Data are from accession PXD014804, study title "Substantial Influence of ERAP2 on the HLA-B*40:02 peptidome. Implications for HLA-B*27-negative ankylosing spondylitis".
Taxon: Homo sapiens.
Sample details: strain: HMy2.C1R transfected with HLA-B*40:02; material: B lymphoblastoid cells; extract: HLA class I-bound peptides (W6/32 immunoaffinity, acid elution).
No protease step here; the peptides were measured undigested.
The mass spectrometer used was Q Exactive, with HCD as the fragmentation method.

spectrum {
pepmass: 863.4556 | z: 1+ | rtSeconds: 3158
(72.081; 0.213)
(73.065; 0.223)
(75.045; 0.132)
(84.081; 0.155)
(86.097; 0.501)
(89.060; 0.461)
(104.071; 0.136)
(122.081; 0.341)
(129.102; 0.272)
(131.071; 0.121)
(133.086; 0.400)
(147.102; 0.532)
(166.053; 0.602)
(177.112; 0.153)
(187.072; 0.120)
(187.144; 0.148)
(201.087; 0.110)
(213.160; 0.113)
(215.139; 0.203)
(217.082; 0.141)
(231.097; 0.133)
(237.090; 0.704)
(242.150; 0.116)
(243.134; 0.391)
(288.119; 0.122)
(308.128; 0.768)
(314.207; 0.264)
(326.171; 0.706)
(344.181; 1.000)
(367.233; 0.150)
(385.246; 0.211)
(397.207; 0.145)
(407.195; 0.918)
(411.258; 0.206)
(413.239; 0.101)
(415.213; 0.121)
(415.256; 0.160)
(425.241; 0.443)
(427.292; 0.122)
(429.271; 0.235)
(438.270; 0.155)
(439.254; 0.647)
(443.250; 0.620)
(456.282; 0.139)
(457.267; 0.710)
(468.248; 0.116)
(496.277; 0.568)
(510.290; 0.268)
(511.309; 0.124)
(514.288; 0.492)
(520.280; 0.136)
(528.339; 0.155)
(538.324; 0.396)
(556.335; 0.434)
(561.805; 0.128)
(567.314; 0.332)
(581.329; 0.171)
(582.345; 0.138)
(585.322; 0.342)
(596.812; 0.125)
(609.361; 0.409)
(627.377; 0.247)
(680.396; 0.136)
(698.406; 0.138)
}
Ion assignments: 166.053 -> y1 +M[Oxidation] | 237.090 -> y2 +A | 308.128 -> y3 +A | 407.195 -> y4 +V | 520.280 -> y5 +I | 243.134 -> b2 +IE | 344.181 -> b3 +T | 457.267 -> b4 +I | 556.335 -> b5 +V | 627.377 -> b6 +A | 698.406 -> b7 +A | 456.282 -> y5-CH4SO | 439.254 -> b4-H2O | 538.324 -> b5-H2O | 609.361 -> b6-H2O | 680.396 -> b7-H2O | 215.139 -> a2 | 429.271 -> a4 | 528.339 -> a5 | 213.160 -> int(IV) | 231.097 -> int(ET) | 242.150 -> int(VAA) | 314.207 -> int(TIV) | 385.246 -> int(TIVA) | 443.250 -> int(ETIV) | 72.081 -> immonium V | 86.097 -> immonium L/I
Peptide: IETIVAAM[Oxidation]
Match confidence: 0.98
Modified residues: oxidation on M8 | Theoretical neutral mass: 862.4470 Da | Error: +1.5 ppm | Share of listed intensity explained: 55% | Backbone bonds with an ion: 6 of 7 | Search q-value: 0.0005 | Protein match: Guanine nucleotide-binding protein G(s) subunit alpha isoforms short (GNAS, P63092) | Order taken from the database: I1-E2